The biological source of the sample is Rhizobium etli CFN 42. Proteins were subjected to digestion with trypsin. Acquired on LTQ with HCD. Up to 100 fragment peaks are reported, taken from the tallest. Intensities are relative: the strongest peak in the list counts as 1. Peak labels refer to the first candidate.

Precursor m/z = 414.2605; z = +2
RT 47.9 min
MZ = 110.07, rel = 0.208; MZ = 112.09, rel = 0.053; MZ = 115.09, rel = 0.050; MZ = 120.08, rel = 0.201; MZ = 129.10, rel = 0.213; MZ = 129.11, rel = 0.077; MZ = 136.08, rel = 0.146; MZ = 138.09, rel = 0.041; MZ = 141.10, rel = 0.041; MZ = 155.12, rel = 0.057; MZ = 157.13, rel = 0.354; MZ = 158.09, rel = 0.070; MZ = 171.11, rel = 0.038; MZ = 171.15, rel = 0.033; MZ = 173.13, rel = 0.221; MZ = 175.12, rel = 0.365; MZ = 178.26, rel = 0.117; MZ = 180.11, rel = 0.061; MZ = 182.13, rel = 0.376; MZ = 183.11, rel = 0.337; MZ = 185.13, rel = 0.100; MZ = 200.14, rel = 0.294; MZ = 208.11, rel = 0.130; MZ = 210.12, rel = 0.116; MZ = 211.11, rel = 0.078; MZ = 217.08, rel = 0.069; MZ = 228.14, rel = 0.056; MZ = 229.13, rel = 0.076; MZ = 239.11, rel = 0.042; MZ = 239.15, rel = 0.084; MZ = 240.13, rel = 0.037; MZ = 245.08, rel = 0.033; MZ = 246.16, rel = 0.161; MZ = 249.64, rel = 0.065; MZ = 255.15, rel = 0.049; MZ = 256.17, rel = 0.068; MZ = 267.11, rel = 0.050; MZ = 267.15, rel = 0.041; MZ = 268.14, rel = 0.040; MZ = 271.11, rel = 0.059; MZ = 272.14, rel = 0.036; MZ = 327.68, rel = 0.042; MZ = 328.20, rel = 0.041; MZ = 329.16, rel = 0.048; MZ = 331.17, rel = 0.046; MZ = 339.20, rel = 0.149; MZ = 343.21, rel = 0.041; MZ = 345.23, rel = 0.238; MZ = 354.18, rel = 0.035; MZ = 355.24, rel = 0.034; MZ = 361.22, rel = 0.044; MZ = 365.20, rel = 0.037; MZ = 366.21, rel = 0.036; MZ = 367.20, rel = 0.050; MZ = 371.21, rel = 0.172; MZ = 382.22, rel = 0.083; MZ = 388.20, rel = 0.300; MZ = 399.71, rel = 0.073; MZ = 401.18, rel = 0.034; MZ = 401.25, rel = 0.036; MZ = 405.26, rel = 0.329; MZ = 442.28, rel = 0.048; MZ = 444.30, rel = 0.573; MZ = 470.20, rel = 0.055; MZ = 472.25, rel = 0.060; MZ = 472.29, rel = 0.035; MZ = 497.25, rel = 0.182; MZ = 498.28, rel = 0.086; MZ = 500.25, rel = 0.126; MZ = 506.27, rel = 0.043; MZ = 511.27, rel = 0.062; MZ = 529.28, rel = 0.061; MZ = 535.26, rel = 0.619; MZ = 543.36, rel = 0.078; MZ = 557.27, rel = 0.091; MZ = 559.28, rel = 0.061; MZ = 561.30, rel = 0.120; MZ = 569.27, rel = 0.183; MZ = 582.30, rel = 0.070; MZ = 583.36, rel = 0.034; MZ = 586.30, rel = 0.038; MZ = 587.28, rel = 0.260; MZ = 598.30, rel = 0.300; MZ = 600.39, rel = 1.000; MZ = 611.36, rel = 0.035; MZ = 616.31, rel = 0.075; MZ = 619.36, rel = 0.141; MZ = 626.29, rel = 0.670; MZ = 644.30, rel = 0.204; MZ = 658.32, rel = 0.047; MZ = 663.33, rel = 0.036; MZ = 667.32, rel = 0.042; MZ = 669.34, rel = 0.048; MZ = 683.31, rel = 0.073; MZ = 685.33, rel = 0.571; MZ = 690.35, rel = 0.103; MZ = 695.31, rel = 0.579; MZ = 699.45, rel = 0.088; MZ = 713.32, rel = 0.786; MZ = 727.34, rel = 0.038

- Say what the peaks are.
    112.09 imm R-NH3
  158.09 y1-NH3
  175.12 y1
  200.14 a2
  210.12 b2-H2O
  211.11 b2-NH3
  228.14 b2
  229.13 y2-NH3
  246.16 y2
  256.17 internal VGV
  267.15 b3-H2O
  328.20 y3-NH3
  345.23 y3
  355.24 internal VGVV
  366.21 b4-H2O
  367.20 b4-NH3
  405.26 p-H2O^2+
  444.30 y4
  543.36 y5
  583.36 y6-NH3
  600.39 y6
  699.45 y7

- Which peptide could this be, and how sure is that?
  QVGVVVAR
Confidence: 99%

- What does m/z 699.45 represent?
  m/z 699.45: y7, the last 7 residues (VGVVVAR), charge 1+.

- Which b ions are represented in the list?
  b2.

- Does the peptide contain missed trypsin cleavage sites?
  The peptide contains none.

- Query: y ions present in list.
  y1, y2, y3, y4, y5, y6 and y7.